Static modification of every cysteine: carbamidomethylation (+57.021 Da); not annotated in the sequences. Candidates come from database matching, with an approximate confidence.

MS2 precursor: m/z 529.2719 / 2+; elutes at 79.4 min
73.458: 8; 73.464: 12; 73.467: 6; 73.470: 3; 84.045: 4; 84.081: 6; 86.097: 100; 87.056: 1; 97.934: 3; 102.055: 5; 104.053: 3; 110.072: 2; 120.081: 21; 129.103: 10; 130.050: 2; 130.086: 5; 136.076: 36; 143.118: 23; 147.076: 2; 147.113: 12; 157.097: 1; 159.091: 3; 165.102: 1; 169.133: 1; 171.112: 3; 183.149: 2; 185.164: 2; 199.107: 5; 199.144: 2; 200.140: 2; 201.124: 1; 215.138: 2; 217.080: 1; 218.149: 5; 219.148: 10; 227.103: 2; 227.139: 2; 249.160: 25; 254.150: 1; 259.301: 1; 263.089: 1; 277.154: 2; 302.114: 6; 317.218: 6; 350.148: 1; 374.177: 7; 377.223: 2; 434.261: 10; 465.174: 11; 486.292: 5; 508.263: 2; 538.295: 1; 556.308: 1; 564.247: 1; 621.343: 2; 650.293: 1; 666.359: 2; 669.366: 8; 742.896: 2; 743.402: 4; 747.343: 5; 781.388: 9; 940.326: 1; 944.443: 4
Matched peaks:
m/z 84.081: immonium K-NH3
m/z 86.097: immonium L/I
m/z 129.103: y(1)-H2O
m/z 130.086: y(1)-NH3
m/z 136.076: immonium Y
m/z 143.118: internal-VA-CO
m/z 147.113: y(1)
m/z 159.091: immonium W
m/z 171.112: internal-VA
m/z 200.140: y(2)-H2O
m/z 201.124: y(2)-NH3
m/z 218.149: y(2)
m/z 249.160: a(2)
m/z 277.154: b(2)
m/z 302.114: internal-DW
m/z 317.218: y(3)
m/z 350.148: internal-WY
m/z 465.174: internal-YDW
m/z 564.247: internal-DWYV
m/z 666.359: y(5)
m/z 781.388: y(6)
m/z 944.443: y(7)
Rank 1: IYDWYVAK, probability 0.99
PTMs: none
Chemical formula: C53H72N10O13
Precursor mass error: +1.1 ppm
Bonds covered: 6 of 7
Source protein: Transaldolase (NEMVEDRAFT_v1g177058, A7RF51)
Organism: Nematostella vectensis
Order not shown by the fragments: W4-Y5

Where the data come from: The sample under study is from Nematostella vectensis. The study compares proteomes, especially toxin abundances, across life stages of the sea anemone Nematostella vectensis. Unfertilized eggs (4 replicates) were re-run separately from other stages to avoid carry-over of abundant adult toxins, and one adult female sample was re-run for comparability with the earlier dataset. The sample was digested using trypsin. Fragment spectra were generated by HCD and measured on Q Exactive.